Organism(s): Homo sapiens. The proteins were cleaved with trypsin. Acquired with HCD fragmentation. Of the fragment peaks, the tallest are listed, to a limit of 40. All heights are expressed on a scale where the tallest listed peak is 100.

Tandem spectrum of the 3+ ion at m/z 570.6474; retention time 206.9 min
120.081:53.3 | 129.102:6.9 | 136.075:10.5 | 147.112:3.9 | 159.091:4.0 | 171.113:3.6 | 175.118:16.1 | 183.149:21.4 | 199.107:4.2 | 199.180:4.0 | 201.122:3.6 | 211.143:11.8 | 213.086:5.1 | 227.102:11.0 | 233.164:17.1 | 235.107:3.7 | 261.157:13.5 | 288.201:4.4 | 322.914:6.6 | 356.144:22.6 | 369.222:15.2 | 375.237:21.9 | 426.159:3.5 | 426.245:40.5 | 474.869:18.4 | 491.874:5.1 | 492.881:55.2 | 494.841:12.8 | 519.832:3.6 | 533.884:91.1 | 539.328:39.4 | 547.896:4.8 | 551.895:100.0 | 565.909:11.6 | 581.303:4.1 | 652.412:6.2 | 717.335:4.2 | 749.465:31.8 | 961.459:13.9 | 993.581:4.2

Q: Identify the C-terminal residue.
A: The residue is arginine (R).

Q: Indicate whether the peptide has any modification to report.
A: Nope.

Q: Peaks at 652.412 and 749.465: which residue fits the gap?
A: A difference of 97.053 is observed; it matches proline (P), residue mass 97.053.

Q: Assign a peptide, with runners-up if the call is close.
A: FLTPEEPFPLLGPPR - 99%

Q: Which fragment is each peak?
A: y1 (175.118) | y3 (369.222) | y4 (426.245) | y5 (539.328) | y6 (652.412) | y7 (749.465) | y7^2+ (375.237) | y9 (993.581) | b2 (261.157) | b6 (717.335) | b8 (961.459) | a2 (233.164) | PEE internal (356.144) | immonium F (120.081)

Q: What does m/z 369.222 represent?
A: m/z 369.222 is assigned as y3, that is, the last 3 residues (PPR), charge 1+.

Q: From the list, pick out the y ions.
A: y1, y3, y4, y5, y6, y7 and y9.

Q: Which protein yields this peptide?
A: Protein FAM199X (FAM199X, Q6PEV8), residues 14 to 28.

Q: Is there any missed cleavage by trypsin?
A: It has none.